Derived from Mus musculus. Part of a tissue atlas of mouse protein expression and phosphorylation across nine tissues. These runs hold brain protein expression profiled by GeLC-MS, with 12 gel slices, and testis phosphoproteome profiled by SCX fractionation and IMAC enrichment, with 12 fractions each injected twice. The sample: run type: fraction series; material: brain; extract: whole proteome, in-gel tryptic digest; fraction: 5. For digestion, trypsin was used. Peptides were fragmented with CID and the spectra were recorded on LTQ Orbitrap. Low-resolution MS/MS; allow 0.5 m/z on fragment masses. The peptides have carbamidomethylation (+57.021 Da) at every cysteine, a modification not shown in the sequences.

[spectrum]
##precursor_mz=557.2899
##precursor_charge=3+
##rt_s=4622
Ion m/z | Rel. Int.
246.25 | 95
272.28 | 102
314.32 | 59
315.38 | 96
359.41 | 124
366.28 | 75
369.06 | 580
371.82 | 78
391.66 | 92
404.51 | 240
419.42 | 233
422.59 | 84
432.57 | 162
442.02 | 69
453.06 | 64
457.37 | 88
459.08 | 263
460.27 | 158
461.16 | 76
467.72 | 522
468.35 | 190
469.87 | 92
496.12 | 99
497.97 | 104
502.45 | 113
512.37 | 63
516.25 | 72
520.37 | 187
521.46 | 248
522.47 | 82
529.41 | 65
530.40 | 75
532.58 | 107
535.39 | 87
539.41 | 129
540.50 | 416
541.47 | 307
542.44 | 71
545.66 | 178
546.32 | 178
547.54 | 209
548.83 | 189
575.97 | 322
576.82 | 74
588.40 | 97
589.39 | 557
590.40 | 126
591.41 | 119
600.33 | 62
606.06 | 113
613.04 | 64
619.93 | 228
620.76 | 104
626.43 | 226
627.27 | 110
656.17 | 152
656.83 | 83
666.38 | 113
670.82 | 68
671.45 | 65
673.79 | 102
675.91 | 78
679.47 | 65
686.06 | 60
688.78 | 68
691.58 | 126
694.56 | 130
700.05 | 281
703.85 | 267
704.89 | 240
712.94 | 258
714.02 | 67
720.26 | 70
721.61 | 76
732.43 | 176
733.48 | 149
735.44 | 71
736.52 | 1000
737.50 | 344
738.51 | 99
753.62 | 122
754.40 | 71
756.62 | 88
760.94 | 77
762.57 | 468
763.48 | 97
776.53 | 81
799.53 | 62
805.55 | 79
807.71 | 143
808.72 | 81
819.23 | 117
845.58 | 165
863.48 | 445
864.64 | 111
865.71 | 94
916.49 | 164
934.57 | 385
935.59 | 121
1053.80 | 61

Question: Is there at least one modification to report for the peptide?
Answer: Negative.

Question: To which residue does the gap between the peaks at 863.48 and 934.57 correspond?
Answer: Taking the difference yields 71.09, in agreement with alanine (A), residue mass 71.04.

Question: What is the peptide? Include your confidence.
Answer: TGLFTPDMAFETIVK
How sure: very strong

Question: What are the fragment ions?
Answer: y2 (246.25); b3 (272.28); y3 (359.41); y6^2+ (369.06); y7^2+ (404.51); b8^2+ (432.57); b9^2+ (467.72); y8^2+ (469.87); b5 (520.37); y10^2+ (575.97); y5 (589.39); y5 iso1 (590.40); b11^2+ (606.06); y11^2+ (626.43); y12^2+ (700.05); b13^2+ (712.94); b7 (732.43); y6 (736.52); y6 iso1 (737.50); b14-H2O^2+ (753.62); y13^2+ (756.62); b14^2+ (762.57); b8 (863.48); b8 iso1 (864.64); b9-H2O (916.49); b9 (934.57); b9 iso1 (935.59)

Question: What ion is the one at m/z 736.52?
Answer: m/z 736.52 corresponds to y6, i.e. the last 6 residues (FETIVK), charge 1+.

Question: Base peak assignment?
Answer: m/z 736.52 is y6: the last 6 residues (FETIVK), charge 1+.

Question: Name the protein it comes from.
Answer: Dynamin-1 (Dnm1, P39053), residues 400 to 414.

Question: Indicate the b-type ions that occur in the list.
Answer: b3, b5, b7, b8, b9, b11, b13 and b14.